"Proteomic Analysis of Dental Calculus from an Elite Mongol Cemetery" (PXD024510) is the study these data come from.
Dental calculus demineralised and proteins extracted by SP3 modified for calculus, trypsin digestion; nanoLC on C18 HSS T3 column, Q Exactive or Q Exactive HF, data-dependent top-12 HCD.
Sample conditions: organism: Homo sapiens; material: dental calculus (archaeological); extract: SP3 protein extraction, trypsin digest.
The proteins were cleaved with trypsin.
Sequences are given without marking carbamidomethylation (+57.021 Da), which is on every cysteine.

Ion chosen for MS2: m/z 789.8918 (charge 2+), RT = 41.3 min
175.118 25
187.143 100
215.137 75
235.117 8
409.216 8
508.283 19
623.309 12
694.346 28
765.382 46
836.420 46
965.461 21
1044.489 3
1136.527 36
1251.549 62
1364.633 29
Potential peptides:
1) TIIDGNEAAADVAYR	0.99
Monoisotopic mass: 1577.7686 Da; Precursor error: +0.3 ppm; Cleavages seen: 11 of 14; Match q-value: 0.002; Measured neutral mass: 1577.769 Da
Identified fragments: 175.118 (y1) | 187.143 (a2) | 215.137 (b2) | 409.216 (y3) | 508.283 (y4) | 623.309 (y5) | 694.346 (y6) | 765.382 (y7) | 836.420 (y8) | 965.461 (y9) | 1136.527 (y11) | 1251.549 (y12) | 1364.633 (y13)